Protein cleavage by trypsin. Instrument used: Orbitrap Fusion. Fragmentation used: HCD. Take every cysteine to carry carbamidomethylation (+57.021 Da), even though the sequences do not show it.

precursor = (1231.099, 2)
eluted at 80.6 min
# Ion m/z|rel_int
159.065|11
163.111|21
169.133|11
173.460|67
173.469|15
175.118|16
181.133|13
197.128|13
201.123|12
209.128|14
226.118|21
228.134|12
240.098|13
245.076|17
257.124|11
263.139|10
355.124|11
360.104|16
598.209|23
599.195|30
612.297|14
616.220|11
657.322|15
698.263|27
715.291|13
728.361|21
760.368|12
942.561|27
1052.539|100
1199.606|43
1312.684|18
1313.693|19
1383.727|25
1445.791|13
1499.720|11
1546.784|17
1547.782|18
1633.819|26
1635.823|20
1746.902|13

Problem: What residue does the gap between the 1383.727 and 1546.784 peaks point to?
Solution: Gap 163.057: tyrosine (Y), residue mass 163.063.

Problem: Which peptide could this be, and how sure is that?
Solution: {"QQDEDVLSYALFPQVATDFFK": 0.99}

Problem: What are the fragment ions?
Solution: 201.123 [int LS], 226.118 [int PQ], 228.134 [int QV], 240.098 [b(2)-NH3+], 245.076 [int DE], 257.124 [b(2)+], 355.124 [b(3)-NH3+], 360.104 [int DED], 598.209 [b(5)-H2O+], 599.195 [b(5)-NH3+], 612.297 [int PQVATD], 616.220 [b(5)+], 657.322 [y(5)+], 698.263 [b(6)-NH3+], 715.291 [b(6)+], 728.361 [y(6)+], 1052.539 [y(9)+], 1199.606 [y(10)+], 1312.684 [y(11)+], 1313.693 [y(11)+ M+1], 1383.727 [y(12)+], 1546.784 [y(13)+], 1547.782 [y(13)+ M+1], 1633.819 [y(14)+], 1746.902 [y(15)+]

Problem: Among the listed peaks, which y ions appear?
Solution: y5, y6, y9, y10, y11, y12, y13, y14 and y15.

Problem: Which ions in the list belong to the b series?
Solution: b2, b5 and b6.

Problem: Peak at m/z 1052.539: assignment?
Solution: It is y(9)+ at m/z 1052.539: the last 9 residues (PQVATDFFK), charge 1+.

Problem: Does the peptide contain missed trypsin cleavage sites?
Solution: No missed sites.